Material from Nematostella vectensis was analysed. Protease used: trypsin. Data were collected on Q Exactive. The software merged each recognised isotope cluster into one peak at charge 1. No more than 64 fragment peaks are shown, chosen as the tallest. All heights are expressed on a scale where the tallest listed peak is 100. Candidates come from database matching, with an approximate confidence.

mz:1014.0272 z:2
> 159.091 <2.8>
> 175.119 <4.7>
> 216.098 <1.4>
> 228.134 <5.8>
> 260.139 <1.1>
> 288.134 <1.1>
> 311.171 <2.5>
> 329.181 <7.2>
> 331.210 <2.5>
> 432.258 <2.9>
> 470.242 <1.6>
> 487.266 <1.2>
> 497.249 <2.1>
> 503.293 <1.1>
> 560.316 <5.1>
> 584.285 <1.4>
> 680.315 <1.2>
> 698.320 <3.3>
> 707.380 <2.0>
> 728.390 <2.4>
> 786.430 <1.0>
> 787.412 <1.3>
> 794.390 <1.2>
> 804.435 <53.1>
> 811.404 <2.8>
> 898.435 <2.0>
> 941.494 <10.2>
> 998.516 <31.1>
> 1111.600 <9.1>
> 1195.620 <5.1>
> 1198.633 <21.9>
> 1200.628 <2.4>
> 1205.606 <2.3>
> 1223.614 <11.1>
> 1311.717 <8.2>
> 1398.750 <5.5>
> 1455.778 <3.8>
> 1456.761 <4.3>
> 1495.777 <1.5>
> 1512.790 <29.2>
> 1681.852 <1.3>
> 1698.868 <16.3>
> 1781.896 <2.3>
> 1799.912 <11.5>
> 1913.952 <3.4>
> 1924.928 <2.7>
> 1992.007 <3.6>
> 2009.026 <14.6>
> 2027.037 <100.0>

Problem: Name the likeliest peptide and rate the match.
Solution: LNTWGGSLSIGHPFGATGVR
Est. probability: 0.99
Alternatives: none close

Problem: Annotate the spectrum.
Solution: [(159.091, "immonium W"), (175.119, "y1"), (216.098, "int. NT"), (228.134, "b2"), (260.139, "int. TW-CO"), (288.134, "int. TW"), (311.171, "b3-H2O"), (329.181, "b3"), (331.210, "y3"), (432.258, "y4"), (497.249, "b4-H2O"), (503.293, "y5"), (560.316, "y6"), (698.320, "b7-H2O"), (707.380, "y7"), (728.390, "y15(2+)"), (786.430, "y8-H2O"), (787.412, "y8-NH3"), (804.435, "y8"), (811.404, "b8-H2O"), (898.435, "b9-H2O"), (941.494, "y9"), (998.516, "y10"), (1111.600, "y11"), (1195.620, "a12"), (1198.633, "y12"), (1205.606, "b12-H2O"), (1223.614, "b12"), (1311.717, "y13"), (1398.750, "y14"), (1455.778, "y15"), (1495.777, "y16-NH3"), (1512.790, "y16"), (1681.852, "y17-NH3"), (1698.868, "y17"), (1781.896, "y18-H2O"), (1799.912, "y18"), (1913.952, "y19"), (2027.037, "precursor")]

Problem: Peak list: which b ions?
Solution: b2, b3 and b12.

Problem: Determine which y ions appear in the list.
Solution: y1, y3, y4, y5, y6, y7, y8, y9, y10, y11, y12, y13, y14, y15, y16, y17, y18 and y19.

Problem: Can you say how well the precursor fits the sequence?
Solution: The expected m/z is 1014.0265, making the error +0.7 ppm.